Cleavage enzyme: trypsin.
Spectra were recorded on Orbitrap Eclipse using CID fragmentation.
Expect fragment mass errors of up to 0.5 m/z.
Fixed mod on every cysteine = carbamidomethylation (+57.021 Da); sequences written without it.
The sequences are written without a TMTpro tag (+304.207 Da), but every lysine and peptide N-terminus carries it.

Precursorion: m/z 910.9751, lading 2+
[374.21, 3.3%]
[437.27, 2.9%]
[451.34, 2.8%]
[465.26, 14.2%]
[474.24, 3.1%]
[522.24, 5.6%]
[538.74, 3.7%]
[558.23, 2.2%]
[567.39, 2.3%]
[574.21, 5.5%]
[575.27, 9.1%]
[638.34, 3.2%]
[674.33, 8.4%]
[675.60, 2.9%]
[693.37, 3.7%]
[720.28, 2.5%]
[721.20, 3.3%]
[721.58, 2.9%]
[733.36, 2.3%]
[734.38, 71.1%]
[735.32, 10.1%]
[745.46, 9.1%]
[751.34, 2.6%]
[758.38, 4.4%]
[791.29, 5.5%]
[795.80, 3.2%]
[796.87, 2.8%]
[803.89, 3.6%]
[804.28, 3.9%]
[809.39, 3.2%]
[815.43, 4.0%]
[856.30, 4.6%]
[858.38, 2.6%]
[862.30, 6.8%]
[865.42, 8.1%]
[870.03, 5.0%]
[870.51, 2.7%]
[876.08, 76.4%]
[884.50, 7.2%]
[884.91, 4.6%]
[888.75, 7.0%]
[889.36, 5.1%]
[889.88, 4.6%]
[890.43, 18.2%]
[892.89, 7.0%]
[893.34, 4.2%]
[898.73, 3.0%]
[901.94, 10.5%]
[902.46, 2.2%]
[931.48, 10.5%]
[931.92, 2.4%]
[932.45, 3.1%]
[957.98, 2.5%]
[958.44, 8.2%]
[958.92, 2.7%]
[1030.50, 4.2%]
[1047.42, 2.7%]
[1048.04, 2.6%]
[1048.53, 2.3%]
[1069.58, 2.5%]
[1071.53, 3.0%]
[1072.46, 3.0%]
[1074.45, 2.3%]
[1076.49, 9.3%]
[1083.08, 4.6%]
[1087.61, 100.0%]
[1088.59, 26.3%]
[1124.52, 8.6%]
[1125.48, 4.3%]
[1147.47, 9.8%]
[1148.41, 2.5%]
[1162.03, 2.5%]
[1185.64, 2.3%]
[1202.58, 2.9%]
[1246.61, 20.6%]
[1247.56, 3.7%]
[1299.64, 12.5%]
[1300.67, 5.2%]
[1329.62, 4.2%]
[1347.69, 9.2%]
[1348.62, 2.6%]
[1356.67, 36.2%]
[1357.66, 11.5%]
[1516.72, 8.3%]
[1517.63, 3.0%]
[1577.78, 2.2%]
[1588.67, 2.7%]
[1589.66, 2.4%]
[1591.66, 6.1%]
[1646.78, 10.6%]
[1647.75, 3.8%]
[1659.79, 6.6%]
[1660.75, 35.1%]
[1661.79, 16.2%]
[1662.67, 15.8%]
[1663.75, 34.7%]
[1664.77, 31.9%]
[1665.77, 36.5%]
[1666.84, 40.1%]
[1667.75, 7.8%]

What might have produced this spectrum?
CGPDGVWAVTWLR (prob. 99%)

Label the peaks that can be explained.
474.24 y3 | 575.27 y4 | 674.33 y5 | 745.46 y6 | 931.48 y7 | 1030.50 y8 | 1087.61 y9 | 1202.58 y10 | 1299.64 y11 | 1356.67 y12 | 465.26 b1 | 522.24 b2 | 734.38 b4 | 791.29 b5 | 890.43 b6 | 1076.49 b7 | 1147.47 b8 | 1246.61 b9 | 1347.69 b10 | 1646.78 b12 | 558.23 y4-NH3 | 1069.58 y9-H2O | 1185.64 y10-NH3 | 1329.62 b10-H2O | 1516.72 b11-NH3 | 437.27 a1 | 901.94 p-H2O 2+ | 735.32 b4 iso1 | 1088.59 y9 iso1 | 1148.41 b8 iso1 | 1247.56 b9 iso1 | 1300.67 y11 iso1 | 1348.62 b10 iso1 | 1357.66 y12 iso1 | 1517.63 b11-NH3 iso1 | 1647.75 b12 iso1

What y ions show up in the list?
y3, y4, y5, y6, y7, y8, y9, y10, y11 and y12.

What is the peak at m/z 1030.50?
m/z 1030.50 corresponds to y8, i.e. the last 8 residues (VWAVTWLR), charge 1+.